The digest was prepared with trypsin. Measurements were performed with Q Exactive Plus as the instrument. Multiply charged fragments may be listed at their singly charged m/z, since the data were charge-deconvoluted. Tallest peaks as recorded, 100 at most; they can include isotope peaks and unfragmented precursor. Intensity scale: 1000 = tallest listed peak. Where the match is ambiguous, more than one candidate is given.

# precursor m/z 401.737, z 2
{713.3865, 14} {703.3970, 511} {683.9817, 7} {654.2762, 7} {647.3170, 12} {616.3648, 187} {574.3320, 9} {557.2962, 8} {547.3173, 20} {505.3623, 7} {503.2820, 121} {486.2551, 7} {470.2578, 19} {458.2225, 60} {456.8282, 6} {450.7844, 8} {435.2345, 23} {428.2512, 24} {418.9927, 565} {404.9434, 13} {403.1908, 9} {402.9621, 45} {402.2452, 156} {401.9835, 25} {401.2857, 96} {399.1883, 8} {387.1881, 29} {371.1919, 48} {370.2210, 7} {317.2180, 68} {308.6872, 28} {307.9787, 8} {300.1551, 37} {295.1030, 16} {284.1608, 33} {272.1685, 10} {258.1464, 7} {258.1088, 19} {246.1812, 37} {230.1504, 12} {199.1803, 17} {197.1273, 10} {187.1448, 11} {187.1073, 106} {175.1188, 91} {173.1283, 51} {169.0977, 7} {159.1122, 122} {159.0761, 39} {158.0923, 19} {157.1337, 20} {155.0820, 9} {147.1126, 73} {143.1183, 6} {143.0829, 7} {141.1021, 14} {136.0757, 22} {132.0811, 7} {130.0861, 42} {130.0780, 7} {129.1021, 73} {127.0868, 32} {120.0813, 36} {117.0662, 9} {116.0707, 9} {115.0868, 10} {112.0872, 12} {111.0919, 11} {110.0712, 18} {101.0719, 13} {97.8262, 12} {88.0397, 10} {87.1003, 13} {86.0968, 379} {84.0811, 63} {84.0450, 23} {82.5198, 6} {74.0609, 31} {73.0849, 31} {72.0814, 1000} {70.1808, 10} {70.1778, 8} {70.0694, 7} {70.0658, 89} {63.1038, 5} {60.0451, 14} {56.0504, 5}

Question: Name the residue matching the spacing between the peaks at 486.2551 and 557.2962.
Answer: The separation is 71.0411, consistent with alanine (A) at residue mass 71.0371.

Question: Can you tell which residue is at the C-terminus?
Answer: K = lysine.

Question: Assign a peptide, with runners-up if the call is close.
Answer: VSIE[Carbamidomethyl]AVK (confidence 90%)

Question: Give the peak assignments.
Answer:
147.1126 y1
246.1812 y2
317.2180 y3
503.2820 y4
616.3648 y5
308.6872 y5^2+
703.3970 y6
187.1073 b2
486.2551 b4
557.2962 b5
129.1021 y1-18
130.0861 y1-17
169.0977 b2-18
159.1122 a2
258.1088 int E[Carbamidomethyl]A
300.1551 int IE[Carbamidomethyl]
371.1919 int IE[Carbamidomethyl]A
387.1881 int SIE[Carbamidomethyl]
458.2225 int SIE[Carbamidomethyl]A
470.2578 int IE[Carbamidomethyl]AV
60.0451 immonium S
72.0814 immonium V
84.0811 immonium K-17
86.0968 immonium L/I
73.0849 immonium V isotope
87.1003 immonium L/I isotope

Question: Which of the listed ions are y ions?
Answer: y1, y2, y3, y4, y5 and y6.

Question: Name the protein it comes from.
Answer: 2-oxoglutarate carboxylase large subunit (cfiA, A0A072ZGL4), residues 133 to 139 (shared; other genes: 3).

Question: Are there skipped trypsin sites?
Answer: None present.

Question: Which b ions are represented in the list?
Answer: b2, b4 and b5.